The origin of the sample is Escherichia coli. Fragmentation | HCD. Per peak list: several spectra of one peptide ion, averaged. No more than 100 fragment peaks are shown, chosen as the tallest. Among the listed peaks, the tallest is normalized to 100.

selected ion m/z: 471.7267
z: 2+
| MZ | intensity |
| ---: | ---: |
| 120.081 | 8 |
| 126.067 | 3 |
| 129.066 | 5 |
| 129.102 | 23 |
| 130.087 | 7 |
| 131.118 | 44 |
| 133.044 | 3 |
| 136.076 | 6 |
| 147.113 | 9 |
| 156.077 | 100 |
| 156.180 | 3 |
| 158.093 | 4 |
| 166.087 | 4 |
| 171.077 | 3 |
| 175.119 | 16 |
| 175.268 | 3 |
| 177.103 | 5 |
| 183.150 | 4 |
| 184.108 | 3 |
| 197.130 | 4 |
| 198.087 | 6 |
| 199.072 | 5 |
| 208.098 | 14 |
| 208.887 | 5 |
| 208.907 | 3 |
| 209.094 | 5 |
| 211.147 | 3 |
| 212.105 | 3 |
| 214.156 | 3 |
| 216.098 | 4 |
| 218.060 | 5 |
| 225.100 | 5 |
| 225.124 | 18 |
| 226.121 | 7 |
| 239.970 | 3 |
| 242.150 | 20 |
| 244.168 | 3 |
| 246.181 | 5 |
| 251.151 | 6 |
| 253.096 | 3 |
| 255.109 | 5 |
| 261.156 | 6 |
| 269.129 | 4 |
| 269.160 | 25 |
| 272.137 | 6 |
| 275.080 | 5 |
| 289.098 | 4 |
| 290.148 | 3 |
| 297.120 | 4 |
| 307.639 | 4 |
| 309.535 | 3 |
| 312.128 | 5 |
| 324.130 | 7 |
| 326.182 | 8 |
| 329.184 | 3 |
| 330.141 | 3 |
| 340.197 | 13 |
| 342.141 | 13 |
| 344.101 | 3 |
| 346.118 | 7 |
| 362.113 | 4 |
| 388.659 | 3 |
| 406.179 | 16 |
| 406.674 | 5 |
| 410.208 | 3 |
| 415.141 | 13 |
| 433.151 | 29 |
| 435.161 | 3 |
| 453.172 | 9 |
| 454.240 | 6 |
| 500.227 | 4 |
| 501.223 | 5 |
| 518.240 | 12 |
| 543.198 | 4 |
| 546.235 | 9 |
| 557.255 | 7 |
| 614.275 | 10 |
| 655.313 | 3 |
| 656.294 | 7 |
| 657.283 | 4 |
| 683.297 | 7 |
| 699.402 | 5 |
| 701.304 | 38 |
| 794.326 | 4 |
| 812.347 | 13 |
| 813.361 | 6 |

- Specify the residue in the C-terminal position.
  It is histidine (H).

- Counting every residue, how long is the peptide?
  Its length is 9 residues.

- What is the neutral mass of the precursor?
  (m/z − 1.00728) × 2 = 941.439 Da.

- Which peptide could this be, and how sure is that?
  IQSGGC[Carbamidomethyl]AIH
Confidence: 0.99

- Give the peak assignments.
  156.077 [y1] | 701.304 [y7] | 269.160 [y2] | 242.150 [b2] | 225.124 [b2-NH3] | 406.179 [y8-H2O++] | 340.197 [y3] | 812.347 [y8-NH3] | 614.275 [y6] | 557.255 [y5] | 683.297 [y7-H2O] | 656.294 [b7-H2O] | 346.118 [int(GGC[Carbamidomethyl]A)] | 198.087 [int(QS-H2O)] | 251.151 [y2-H2O] | 813.361 [y8-NH3 isotope] | 218.060 [int(GC[Carbamidomethyl])] | 275.080 [int(GGC[Carbamidomethyl])] | 406.674 [y8-NH3++] | 216.098 [int(QS)] | 362.113 [int(SGGC[Carbamidomethyl])] | 289.098 [int(GC[Carbamidomethyl]A)] | 307.639 [y6++] | 500.227 [y4] | 133.044 [immonium C(cam)] | 214.156 [a2] | 330.141 [int(QSGG)] | 329.184 [b3]

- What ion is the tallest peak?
  The peak at m/z 156.077 is y1: the last residue (H), charge 1+.

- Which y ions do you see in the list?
  y1, y2, y3, y4, y5, y6 and y7.